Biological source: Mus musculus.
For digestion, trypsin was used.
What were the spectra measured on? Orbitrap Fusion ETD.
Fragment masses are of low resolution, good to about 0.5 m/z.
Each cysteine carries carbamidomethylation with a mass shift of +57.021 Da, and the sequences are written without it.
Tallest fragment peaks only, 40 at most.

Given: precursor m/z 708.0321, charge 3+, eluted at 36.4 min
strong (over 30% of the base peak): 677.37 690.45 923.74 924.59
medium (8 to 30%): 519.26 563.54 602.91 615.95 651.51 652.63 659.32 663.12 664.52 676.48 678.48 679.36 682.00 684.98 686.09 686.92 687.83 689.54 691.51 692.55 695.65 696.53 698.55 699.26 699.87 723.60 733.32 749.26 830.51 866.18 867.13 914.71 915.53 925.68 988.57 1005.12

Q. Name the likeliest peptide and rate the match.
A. LYDAYELKHALKGAGTDEK
Confidence in the match: 0.99

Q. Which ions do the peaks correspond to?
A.
602.91 → b10++
659.32 → b11++ or y7-H2O+
677.37 → y7+
723.60 → b12++
830.51 → y15++
866.18 → y16++
923.74 → y17++
988.57 → b18++
1005.12 → y18++

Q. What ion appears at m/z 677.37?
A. mz=677.37; ion=y7+; description=the last 7 residues (GAGTDEK), charge 1+